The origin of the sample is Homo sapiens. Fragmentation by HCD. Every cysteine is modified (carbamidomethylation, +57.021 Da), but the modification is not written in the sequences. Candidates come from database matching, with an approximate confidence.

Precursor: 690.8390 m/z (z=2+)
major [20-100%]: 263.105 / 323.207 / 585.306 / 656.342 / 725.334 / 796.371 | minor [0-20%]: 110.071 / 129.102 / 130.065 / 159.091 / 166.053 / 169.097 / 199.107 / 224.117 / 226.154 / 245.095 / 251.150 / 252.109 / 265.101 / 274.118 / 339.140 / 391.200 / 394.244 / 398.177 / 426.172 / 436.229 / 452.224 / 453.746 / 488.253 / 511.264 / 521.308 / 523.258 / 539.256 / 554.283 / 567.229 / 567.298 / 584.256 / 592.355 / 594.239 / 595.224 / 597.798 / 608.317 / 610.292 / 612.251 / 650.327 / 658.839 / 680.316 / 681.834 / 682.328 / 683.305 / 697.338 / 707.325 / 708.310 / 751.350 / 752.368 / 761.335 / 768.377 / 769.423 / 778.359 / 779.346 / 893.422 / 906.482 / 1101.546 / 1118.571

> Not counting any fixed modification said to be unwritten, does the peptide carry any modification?
Yes, the peptide has oxidation on M12.

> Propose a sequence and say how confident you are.
WSSNHLAPPKPM(ox) (0.99)

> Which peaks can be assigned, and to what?
110.07 (imm H) | 159.09 (imm W) | 166.05 (y1) | 169.10 (int AP) | 199.11 (y2-CH4SO) | 226.15 (int PK) | 245.10 (y2-H2O) | 251.15 (int HL) | 252.11 (int NH) | 263.11 (y2) | 274.12 (b2) | 323.21 (int PPK) | 339.14 (int SNH) | 391.20 (y3) | 394.24 (int APPK) | 426.17 (int SSNH) | 436.23 (int NHLA) | 452.22 (int SNHL) | 453.75 (y8(2+)) | 488.25 (y4) | 521.31 (y5-CH4SO) | 554.28 (y10(2+)) | 584.26 (a5) | 585.31 (y5) | 594.24 (b5-H2O) | 595.22 (b5-NH3) | 597.80 (y11(2+)) | 608.32 (b11(2+)) | 612.25 (b5) | 656.34 (y6) | 658.84 (precursor-CH4SO(2+)) | 681.83 (precursor-H2O(2+)) | 682.33 (precursor-NH3(2+)) | 697.34 (a6) | 707.33 (b6-H2O) | 708.31 (b6-NH3) | 725.33 (b6) | 768.38 (a7) | 769.42 (y7) | 778.36 (b7-H2O) | 779.35 (b7-NH3) | 796.37 (b7) | 893.42 (b8) | 906.48 (y8) | 1101.55 (b10-NH3) | 1118.57 (b10)

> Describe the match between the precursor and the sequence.
The expected m/z is 690.8401, making the error -1.6 ppm.